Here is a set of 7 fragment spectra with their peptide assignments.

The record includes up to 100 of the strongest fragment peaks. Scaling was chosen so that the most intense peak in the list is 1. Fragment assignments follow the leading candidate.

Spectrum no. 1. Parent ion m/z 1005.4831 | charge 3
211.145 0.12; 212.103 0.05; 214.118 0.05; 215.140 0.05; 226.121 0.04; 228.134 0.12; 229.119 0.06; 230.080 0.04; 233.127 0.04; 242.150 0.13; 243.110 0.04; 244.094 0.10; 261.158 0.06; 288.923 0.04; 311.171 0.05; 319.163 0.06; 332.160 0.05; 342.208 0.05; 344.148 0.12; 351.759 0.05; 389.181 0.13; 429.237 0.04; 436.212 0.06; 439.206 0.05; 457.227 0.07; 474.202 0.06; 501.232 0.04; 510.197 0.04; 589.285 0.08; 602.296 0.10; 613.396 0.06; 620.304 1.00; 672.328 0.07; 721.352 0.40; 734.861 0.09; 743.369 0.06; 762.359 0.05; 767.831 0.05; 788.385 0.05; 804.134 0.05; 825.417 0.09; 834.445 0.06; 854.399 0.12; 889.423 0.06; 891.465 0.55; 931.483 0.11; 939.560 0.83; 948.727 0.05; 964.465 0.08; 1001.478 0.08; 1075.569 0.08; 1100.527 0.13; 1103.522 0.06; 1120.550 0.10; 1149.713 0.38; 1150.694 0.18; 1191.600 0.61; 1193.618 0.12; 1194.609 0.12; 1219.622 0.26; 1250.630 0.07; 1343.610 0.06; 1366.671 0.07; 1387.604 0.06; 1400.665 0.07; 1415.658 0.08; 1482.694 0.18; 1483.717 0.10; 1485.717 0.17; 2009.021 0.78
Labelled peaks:
ion	m/z
y6	620.304
y9	891.465
y7	721.352
y12	1219.622
b14	1485.717
b8	854.399
y6-18	602.296
b9	1001.478
y13	1366.671
b12(2+)	672.328
y8	834.445
int(PGFGD)	474.202
b14(2+)	743.369
y3	319.163
Candidate: GVFHGIENFVNEAAYM(ox)SQLGLTPGFGDK
Certainty: fairly confident, 90%

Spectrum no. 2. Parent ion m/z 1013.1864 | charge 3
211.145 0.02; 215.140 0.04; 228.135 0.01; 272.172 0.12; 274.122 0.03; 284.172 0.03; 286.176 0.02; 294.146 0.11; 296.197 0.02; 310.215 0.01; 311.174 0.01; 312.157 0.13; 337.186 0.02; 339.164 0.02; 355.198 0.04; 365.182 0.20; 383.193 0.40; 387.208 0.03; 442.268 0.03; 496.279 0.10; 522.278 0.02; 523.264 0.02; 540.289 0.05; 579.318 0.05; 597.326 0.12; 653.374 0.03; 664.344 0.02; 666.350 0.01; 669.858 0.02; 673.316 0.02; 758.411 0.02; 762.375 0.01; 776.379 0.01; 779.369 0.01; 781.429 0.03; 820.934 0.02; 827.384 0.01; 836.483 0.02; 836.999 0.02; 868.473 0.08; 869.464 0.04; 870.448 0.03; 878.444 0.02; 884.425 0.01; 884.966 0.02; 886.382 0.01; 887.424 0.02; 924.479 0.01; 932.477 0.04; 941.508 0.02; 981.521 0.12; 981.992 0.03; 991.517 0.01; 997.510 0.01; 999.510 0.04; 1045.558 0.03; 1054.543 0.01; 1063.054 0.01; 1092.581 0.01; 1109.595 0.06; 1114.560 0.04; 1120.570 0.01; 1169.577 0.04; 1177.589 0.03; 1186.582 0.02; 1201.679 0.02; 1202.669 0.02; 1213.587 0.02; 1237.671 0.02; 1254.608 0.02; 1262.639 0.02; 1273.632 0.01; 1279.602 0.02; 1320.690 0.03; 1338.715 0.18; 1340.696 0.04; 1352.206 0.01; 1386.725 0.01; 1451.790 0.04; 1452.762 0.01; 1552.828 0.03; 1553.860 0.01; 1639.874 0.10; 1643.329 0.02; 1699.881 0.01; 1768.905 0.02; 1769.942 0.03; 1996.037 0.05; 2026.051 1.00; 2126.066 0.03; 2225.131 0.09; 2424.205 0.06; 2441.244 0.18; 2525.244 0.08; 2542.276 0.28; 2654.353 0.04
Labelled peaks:
ion	m/z
b4	383.193
y22	2542.276
b4-18	365.182
y11	1338.715
y21	2441.244
b3	312.157
b6	597.326
b3-18	294.146
y14	1639.874
b5	496.279
y7	868.473
y22-17	2525.244
y9	1109.595
y21-17	2424.205
b6-18	579.318
y17	1996.037
y4	540.289
a4	355.198
int(LT)	215.140
y12	1451.790
y11-18	1320.690
y5	653.374
y20(2+)	1177.589
y2	284.172
y13	1552.828
y6	781.429
int(LSQI)	442.268
int(TAL)	286.176
y4-17	523.264
y10	1237.671
y15	1768.905
y22-18(2+)	1262.639
y11(2+)	669.858
y15(2+)	884.966
y16(2+)	941.508
y4-18	522.278
y9-17	1092.581
y18-17(2+)	1054.543
y18(2+)	1063.054
b7-18	666.350
int(NL)	228.135
Candidate: (pyro)-QVTALTSQTENLESTITQQLSQIQQHK
Certainty: confident, 99%

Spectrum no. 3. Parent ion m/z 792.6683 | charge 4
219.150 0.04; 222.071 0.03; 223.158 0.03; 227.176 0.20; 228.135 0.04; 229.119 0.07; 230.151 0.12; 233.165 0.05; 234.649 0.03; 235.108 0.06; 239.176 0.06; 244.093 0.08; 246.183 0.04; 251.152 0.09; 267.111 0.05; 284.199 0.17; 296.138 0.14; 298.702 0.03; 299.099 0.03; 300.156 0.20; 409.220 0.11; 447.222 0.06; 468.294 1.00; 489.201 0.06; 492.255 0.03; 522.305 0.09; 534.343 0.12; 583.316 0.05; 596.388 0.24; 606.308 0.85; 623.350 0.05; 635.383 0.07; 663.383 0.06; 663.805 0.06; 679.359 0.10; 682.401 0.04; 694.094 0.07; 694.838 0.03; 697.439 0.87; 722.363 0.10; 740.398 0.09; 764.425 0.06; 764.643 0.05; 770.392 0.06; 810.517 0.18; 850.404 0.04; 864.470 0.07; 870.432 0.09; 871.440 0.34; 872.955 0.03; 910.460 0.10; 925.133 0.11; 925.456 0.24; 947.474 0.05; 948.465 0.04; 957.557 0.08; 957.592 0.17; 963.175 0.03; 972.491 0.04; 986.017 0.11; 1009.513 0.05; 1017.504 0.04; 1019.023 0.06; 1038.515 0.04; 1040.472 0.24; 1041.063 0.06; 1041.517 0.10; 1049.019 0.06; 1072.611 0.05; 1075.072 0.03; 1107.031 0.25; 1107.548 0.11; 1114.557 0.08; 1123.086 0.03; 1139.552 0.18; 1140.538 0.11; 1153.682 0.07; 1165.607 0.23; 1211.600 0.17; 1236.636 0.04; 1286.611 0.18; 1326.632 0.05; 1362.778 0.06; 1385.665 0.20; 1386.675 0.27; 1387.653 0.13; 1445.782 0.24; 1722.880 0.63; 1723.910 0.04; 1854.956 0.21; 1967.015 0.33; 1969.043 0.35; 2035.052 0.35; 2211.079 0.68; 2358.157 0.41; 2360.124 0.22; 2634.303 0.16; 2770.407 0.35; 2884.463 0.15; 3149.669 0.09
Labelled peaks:
ion	m/z
y4	468.294
y6	697.439
b19	2211.079
b15	1722.880
b20	2358.157
b17	1967.015
y12	1445.782
y5	596.388
y7	810.517
b3	284.199
y8	957.592
y22	2634.303
y24	2884.463
b5	534.343
b16(2+)	910.460
int(EDPF)	489.201
b6	663.383
y9	1072.611
y5(2+)	298.702
y4(2+)	234.649
Candidate: IGILHENFTTVRPEDPFEDFITKPPVR
Certainty: fairly confident, 90%

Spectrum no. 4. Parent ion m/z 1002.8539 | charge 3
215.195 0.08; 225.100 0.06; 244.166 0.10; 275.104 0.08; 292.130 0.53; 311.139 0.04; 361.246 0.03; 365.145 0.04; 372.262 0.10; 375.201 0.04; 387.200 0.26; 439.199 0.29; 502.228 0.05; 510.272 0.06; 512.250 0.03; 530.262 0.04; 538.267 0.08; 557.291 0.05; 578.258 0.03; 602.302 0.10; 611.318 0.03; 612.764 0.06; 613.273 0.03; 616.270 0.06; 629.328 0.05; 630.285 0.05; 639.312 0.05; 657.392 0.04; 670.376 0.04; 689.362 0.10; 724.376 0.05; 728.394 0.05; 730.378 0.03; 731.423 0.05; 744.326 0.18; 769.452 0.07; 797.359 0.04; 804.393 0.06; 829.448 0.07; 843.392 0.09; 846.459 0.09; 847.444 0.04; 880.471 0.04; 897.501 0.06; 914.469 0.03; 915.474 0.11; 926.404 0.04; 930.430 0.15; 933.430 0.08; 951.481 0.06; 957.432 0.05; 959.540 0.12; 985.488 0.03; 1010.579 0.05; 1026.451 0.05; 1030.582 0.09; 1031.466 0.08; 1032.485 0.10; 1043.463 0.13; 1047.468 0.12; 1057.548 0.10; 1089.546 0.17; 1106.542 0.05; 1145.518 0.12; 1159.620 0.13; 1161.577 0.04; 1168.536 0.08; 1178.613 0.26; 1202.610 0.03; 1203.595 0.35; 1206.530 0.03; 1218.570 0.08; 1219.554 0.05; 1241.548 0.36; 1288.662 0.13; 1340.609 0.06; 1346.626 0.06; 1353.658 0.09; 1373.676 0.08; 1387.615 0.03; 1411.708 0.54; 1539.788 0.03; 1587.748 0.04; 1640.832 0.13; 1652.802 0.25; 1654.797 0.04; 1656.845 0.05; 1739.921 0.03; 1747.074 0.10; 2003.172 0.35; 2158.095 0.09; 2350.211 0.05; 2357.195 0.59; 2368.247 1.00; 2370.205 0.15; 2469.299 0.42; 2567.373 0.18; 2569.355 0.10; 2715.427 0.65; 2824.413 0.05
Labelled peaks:
ion	m/z
y22	2368.247
y25	2715.427
y13	1411.708
b2	292.130
y23	2469.299
b3	439.199
y2	244.166
y3	372.262
y10	1057.548
y20	2158.095
b25-17(2+)	1373.676
b2-17	275.104
b4	538.267
a4	510.272
b5	639.312
y22-18	2350.211
int(QFV)	375.201
int(PLTSM)	530.262
y6	657.392
y16	1739.921
y14	1539.788
a5	611.318
Candidate: YQFVTPLTSMVVTKPQEGEVDVADKPK
Certainty: confident, 99%

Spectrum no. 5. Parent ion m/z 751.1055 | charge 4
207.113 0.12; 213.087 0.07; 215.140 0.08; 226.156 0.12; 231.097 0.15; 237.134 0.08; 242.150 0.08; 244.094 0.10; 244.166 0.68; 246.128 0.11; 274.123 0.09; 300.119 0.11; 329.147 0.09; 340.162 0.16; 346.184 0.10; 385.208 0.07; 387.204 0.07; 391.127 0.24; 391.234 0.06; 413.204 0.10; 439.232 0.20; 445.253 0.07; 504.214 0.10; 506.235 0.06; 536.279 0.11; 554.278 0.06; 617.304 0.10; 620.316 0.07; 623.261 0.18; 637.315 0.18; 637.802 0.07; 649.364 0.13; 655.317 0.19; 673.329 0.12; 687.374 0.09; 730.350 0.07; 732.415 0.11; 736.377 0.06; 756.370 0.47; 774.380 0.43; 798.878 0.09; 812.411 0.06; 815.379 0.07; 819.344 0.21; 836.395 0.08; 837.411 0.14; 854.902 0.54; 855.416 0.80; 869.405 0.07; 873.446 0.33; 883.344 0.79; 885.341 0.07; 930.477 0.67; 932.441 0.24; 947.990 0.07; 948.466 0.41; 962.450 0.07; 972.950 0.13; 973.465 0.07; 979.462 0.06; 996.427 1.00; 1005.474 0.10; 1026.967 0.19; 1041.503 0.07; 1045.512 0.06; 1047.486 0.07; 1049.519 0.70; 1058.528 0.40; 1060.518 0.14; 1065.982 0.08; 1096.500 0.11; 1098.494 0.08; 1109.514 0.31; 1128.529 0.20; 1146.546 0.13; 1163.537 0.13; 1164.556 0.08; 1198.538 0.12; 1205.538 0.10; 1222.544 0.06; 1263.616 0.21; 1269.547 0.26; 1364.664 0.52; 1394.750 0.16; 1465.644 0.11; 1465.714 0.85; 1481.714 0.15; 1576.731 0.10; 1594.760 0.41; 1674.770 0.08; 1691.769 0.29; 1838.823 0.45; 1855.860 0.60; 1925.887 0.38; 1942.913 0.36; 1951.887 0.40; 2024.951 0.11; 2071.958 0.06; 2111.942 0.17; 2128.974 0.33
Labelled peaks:
ion	m/z
y13	1465.714
y9	1049.519
y2	244.166
b9	930.477
y16	1855.860
y15(2+)	854.902
y12	1364.664
b7-18	756.370
y16-17	1838.823
b7	774.380
y14	1594.760
y17-17	1925.887
y17	1942.913
b8	873.446
y19	2128.974
y15-17	1691.769
y11	1263.616
b11-18	1128.529
b4	439.232
b6-18	655.317
y19-17	2111.942
b3	340.162
int(ET)	231.097
b11	1146.546
y2-18	226.156
b6	673.329
y14-18	1576.731
b19(2+)	1005.474
int(NE)	244.094
y7	836.395
y10	1164.556
int(HV)	237.134
b10-18	1041.503
int(ET-18)	213.087
y18	2071.958
y3	391.234
Candidate: TTHVSFTVGESFNETTVDGRPC(cam)TSFPK
Certainty: confident, 99%

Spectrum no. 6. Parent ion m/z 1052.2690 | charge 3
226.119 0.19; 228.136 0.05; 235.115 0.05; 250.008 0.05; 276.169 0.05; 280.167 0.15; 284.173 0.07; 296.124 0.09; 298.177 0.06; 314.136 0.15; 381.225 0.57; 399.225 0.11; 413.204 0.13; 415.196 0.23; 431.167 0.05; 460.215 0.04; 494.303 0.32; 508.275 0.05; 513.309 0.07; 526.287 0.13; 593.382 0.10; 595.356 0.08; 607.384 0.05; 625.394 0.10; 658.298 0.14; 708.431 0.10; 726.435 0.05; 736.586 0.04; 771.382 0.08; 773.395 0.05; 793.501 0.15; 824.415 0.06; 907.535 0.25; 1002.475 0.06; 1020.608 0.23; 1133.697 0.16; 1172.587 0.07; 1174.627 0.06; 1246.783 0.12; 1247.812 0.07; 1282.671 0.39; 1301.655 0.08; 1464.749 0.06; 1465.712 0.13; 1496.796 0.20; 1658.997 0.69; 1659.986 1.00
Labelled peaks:
ion	m/z
y15	1658.997
y3	381.225
y4	494.303
y8	907.535
y9	1020.608
b14	1496.796
y10	1133.697
int(PSE)	314.136
y7	793.501
int(PSI-18)	280.167
int(PSEVI)	526.287
int(PSEV)	413.204
y11	1246.783
b4	399.225
y5	593.382
int(PSITIL)	625.394
b7-18	708.431
int(PSE-18)	296.124
b6-18	595.356
y2	284.173
int(PSI)	298.177
b7	726.435
int(GC(cam)NV)	431.167
int(NI)	228.136
Candidate: LTPSITILGC(cam)NVNIPSEVIILNSIVLPHK
Certainty: fairly confident, 90%

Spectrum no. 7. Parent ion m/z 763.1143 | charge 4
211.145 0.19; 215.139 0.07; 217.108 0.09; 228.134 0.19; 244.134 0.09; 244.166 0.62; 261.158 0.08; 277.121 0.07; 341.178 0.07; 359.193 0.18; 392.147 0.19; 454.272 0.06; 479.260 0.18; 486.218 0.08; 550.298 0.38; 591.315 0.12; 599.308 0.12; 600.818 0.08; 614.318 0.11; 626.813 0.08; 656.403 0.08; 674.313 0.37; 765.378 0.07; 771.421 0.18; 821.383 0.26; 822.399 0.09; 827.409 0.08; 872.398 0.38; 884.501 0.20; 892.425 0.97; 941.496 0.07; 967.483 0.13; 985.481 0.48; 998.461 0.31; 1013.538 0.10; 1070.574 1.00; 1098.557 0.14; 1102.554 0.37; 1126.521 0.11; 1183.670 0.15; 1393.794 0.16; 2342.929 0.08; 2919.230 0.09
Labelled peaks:
ion	m/z
a10	1070.574
b9	985.481
y5	550.298
b8	872.398
y9	998.461
int(FED)	392.147
y4	479.260
b10	1098.557
b9-18	967.483
b6	614.318
y10	1126.521
int(DQLE)	486.218
y2	261.158
Candidate: VGTDQLEELITAFEDYVQSM(ox)DVAAFNK
Certainty: fairly confident, 90%

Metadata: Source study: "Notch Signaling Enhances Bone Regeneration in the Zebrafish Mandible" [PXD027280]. Derived from Danio rerio. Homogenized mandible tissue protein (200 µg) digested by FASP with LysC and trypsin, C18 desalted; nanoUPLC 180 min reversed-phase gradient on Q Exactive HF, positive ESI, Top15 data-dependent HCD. Proteins were cut into peptides with trypsin. Instrument for these spectra: Q Exactive HF. Peaks come from MaxQuant's processed lists, in which most multiply charged fragments are given as 1+.